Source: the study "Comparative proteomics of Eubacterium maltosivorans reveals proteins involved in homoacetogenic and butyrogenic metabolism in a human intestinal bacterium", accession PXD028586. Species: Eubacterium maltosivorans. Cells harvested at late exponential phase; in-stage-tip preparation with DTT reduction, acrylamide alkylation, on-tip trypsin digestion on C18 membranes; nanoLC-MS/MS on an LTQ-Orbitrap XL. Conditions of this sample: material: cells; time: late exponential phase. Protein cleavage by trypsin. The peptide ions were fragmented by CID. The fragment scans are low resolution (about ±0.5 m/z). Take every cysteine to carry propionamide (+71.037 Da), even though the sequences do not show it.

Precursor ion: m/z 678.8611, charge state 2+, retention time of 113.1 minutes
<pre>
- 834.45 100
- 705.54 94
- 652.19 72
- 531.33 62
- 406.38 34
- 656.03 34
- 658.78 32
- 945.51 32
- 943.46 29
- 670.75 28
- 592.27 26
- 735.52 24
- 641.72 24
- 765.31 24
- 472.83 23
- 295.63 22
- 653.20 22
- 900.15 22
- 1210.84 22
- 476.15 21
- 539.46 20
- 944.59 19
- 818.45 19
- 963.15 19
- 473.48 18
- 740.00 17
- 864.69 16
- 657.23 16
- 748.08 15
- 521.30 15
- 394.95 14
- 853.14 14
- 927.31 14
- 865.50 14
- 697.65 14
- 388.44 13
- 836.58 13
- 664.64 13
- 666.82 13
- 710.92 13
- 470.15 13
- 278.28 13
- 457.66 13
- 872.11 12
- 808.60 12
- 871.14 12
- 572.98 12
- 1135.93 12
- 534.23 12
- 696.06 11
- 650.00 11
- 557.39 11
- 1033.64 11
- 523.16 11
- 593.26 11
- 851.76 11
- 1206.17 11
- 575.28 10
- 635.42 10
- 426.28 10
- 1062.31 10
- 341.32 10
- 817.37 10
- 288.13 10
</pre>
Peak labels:
ion	m/z
y3 +KMK	406.38
y4 +D	521.30
y5 +A	592.27
y6 +I	705.54
y7 +E	834.45
y9 2+ +VQ	531.33
b5	523.16
b6 +E	652.19
b7 +I	765.31
b8 +A	836.58
y5-NH3	575.28
y8-NH3	945.51
b8-H2O	818.45
y2 or b3-H2O	278.28
y5 iso1	593.26
b6 iso1	653.20
Possible identities:
#1 [Gln->pyro-Glu]-QAIVQEIADKMK (0.99)
Calculated monoisotopic mass: 1355.7119 Da
Precursor mass error: -3.1 ppm
Backbone bonds with an ion: 6 of 11
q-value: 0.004
Protein's organism: Eubacterium maltosivorans
Order not shown by the fragments: Q1-I3, V4-Q5, K10-K12